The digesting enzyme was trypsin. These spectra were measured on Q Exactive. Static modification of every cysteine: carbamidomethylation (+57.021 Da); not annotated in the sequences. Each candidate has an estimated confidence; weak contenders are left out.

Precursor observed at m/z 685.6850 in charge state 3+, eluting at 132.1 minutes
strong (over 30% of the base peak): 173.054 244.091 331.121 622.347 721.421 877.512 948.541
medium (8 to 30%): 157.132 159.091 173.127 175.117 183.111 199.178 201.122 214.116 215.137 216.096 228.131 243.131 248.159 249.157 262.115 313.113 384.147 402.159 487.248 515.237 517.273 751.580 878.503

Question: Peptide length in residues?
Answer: 21 amino acid residues.

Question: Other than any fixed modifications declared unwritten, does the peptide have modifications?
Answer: No.

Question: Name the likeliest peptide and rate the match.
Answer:
- DGASALYGSDAVAGVVNFITK (confident, 99%)

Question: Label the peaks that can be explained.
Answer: {"b2": 173.054, "int. VN": 214.116, "int. IT": 215.137, "a3": 216.096, "int. VAG": 228.131, "b3": 244.091, "y2": 248.159, "int. NF": 262.115, "b4-H2O": 313.113, "b4": 331.121, "b5-H2O": 384.147, "b5": 402.159, "a6": 487.248, "b6": 515.237, "y5": 622.347, "y6": 721.421, "y8": 877.512, "y9": 948.541}

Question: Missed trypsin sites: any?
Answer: None.

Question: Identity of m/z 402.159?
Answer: m/z 402.159 = b5; the first 5 residues (DGASA), charge 1+.

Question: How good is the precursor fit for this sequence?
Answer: Taking 685.6846 as the calculated m/z, the error equals +0.6 ppm.